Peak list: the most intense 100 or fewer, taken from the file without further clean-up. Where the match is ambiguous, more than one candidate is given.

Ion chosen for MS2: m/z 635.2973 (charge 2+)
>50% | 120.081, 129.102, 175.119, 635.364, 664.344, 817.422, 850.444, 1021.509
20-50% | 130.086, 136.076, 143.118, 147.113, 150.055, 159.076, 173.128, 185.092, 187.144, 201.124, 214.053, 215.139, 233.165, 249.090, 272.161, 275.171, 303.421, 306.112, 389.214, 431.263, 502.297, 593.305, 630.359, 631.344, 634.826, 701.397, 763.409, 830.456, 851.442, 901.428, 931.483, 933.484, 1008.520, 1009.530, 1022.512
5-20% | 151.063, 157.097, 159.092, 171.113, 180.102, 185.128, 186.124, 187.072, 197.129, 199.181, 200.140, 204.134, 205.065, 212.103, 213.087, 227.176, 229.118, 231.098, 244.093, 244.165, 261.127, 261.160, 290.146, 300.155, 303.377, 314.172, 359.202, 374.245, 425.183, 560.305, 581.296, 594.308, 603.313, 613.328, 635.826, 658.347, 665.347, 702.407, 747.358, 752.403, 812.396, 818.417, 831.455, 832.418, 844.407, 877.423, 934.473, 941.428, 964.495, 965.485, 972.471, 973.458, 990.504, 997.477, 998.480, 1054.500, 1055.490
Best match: TM(+15.99)GFWAEGVAGK
Confidence: strong, 90%
Modified residues: oxidation on M2
Theoretical neutral mass: 1268.5860 Da
Error: -4.7 ppm
Bond coverage: 10 of 11
Neutral mass: 1268.580 Da
What each peak is: [(147.113, "y1"), (204.134, "y2"), (275.171, "y3"), (374.245, "y4"), (431.263, "y5"), (560.305, "y6"), (631.344, "y7"), (817.422, "y8"), (964.495, "y9"), (1021.509, "y10"), (249.090, "b2"), (306.112, "b3"), (129.102, "y1-H2O"), (130.086, "y1-NH3"), (186.124, "y2-H2O"), (613.328, "y7-H2O"), (185.092, "b2-CH4SO"), (120.081, "immonium F"), (159.092, "immonium W"), (1022.512, "y10 M+1")]
Probable co-eluting peptide: KASEELGEGATEAQIVDR, 3+, precursor 634.99. Ions: y1 175.119, b2 200.140, y2 290.146, y3 389.214, y4 502.297, y5 630.359, y6 701.397, b8 844.407, b9 901.428, y8 931.483, b10 972.471

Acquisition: Protease: trypsin. Fragmented using HCD.